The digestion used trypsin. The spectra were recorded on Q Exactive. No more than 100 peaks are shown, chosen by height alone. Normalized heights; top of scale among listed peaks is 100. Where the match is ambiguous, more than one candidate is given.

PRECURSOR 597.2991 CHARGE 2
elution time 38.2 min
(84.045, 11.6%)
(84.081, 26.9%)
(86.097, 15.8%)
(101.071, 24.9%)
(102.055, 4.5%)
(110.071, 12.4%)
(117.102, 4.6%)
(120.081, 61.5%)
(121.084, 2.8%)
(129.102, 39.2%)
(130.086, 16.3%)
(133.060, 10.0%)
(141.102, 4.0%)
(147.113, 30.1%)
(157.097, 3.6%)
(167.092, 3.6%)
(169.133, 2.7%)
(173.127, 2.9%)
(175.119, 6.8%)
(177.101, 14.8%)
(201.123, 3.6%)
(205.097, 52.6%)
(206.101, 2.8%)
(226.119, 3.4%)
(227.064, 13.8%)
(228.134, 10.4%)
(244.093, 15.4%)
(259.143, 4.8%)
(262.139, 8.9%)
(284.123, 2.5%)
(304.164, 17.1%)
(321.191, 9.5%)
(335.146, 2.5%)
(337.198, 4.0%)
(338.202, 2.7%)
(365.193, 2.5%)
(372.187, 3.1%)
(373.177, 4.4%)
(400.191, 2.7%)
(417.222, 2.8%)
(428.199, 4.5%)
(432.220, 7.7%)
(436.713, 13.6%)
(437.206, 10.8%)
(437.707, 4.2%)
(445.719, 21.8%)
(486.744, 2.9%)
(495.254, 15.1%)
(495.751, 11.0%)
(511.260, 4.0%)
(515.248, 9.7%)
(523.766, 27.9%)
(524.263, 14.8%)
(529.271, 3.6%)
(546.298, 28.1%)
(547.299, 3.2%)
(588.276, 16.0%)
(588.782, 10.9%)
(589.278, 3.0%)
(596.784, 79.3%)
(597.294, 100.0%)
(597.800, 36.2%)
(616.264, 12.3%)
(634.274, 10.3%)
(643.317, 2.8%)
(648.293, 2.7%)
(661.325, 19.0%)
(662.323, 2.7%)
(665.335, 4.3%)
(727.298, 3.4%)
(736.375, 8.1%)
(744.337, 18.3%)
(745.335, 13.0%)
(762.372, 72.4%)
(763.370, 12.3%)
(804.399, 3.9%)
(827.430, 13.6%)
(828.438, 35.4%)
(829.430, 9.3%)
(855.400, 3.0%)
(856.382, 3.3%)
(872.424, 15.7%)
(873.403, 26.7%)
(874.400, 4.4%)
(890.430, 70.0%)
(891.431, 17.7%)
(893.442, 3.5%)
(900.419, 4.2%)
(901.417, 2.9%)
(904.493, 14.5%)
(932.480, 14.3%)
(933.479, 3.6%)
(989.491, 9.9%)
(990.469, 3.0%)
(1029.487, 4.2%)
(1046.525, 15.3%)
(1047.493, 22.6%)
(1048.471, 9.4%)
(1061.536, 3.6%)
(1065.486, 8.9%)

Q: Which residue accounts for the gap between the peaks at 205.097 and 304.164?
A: With a residue mass of 99.068, valine (V) matches the gap of 99.067.

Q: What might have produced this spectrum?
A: FGVQTDRQDK
Confidence in the match: almost certain, 99%

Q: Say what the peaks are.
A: 147.113: y1; 262.139: y2; 546.298: y4; 661.325: y5; 762.372: y6; 890.430: y7; 445.719: y7++; 989.491: y8; 495.254: y8++; 1046.525: y9; 523.766: y9++; 205.097: b2; 304.164: b3; 432.220: b4; 648.293: b6; 804.399: b7; 1047.493: b9; 129.102: y1-H2O; 130.086: y1-NH3; 372.187: y3-H2O; 373.177: y3-NH3; 529.271: y4-NH3; 643.317: y5-H2O; 872.424: y7-H2O; 873.403: y7-NH3; 436.713: y7-H2O++; 437.206: y7-NH3++; 486.744: y8-NH3++; 1029.487: b9-H2O; 515.248: b9-H2O++; 177.101: a2; 597.294: precursor++; 157.097: GV internal; 228.134: VQ internal; 244.093: QD internal; 400.191: DRQ internal; 84.045: imm(Q-NH3); 84.081: imm(K-NH3); 101.071: imm(Q); 120.081: imm(F); 121.084: imm(F) iso1; 206.101: b2 iso1; 437.707: y7-NH3++ iso1; 495.751: y8++ iso1; 524.263: y9++ iso1; 547.299: y4 iso1; 597.800: precursor++ iso1; 662.323: y5 iso1; 763.370: y6 iso1; 874.400: y7-NH3 iso1; 891.431: y7 iso1

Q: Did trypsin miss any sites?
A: Uncut after R7; total 1.

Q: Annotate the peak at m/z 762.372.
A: m/z 762.372 is assigned as y6, that is, the last 6 residues (TDRQDK), charge 1+.

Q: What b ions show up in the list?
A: b2, b3, b4, b6, b7 and b9.